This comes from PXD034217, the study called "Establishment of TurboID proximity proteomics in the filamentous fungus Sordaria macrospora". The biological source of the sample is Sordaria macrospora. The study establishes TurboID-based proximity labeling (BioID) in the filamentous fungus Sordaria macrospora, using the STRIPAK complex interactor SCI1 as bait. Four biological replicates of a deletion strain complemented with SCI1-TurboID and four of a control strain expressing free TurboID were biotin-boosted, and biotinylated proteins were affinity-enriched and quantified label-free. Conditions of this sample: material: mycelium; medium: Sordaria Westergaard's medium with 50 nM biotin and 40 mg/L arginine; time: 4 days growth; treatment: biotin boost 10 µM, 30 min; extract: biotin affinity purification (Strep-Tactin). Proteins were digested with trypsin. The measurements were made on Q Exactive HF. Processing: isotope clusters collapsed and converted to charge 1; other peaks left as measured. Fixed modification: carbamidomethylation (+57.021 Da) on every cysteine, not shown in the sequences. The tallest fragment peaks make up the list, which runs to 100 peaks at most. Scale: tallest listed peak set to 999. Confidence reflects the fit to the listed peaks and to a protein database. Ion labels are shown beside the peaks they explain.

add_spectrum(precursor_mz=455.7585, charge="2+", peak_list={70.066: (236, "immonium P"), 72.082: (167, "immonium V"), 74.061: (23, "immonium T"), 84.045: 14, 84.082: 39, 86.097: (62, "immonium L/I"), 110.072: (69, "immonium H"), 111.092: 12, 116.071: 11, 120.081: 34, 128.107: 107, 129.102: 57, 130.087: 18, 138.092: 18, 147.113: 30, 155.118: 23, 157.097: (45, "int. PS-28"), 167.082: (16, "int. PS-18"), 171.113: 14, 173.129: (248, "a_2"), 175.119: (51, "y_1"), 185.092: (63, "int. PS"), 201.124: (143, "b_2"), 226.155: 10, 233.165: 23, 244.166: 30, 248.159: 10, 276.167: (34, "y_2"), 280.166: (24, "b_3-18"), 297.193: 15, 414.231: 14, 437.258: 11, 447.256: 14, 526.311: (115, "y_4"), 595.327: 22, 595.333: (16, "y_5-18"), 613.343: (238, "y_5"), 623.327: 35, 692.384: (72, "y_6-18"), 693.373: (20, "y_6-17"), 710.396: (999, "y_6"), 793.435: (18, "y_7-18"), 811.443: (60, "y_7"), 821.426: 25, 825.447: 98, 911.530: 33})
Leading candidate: VTPSLHTR
Probability correct: 99%
PTMs: none | Calculated mass: 909.5032 Da | Precursor error: -0.8 ppm | Share of listed intensity explained: 79% | Backbone bonds with an ion: 6 of 7 | From protein: phenylalanine--tRNA ligase (SMACR_05125, A0A8S8ZUV8) | Organism: Sordaria macrospora